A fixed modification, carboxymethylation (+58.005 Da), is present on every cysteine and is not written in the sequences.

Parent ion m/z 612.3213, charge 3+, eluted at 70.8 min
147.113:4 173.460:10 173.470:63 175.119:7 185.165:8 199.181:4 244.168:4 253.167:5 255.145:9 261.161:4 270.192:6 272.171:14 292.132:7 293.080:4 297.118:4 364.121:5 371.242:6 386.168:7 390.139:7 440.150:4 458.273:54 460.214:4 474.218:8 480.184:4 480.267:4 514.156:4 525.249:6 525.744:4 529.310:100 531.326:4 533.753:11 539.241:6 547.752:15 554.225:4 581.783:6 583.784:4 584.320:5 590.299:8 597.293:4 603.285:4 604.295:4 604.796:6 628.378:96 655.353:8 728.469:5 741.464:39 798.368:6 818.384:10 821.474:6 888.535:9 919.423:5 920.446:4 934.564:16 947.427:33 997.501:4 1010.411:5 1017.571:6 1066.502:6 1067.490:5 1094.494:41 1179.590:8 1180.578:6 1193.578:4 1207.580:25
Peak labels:
175.119,y1+
272.171,y2+
371.242,y3+
458.273,y4+
529.310,y5+
628.378,y6+
741.464,y7+
888.535,y8+
1017.571,y9+
270.192,b2+
584.320,b5+
655.353,b6+
818.384,b7+
947.427,b8+
474.218,b8++
1094.494,b9+
547.752,b9++
1207.580,b10+
604.295,b10++
255.145,y2-NH3+
253.167,b2-NH3+
539.241,b9-NH3++
1066.502,a9+
1179.590,a10+
261.161,int(FL)
293.080,int(M(diox)E)
364.121,int(AM(diox)E)
386.168,int(EGQA)
440.150,int(M(diox)EF)
Peptide matches:
#1 LREGQAM(diox)EFLVASVPR [90%]
Modified residues: dioxidation on M7 | Chemical formula: C79H131N23O25S | Monoisotopic mass: 1833.9407 Da | Precursor error: +0.7 ppm | Bonds covered: 12 of 15 | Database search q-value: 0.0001 | Residues whose order the peaks leave open: L1-R2, E3-Q5

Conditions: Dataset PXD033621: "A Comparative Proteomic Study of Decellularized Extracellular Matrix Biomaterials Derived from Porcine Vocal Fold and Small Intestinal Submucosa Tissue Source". Sample species: Sus scrofa. Sample details: material: small intestinal submucosa; treatment: decellularized (commercial). Digested with trypsin. Instrument = Orbitrap Fusion.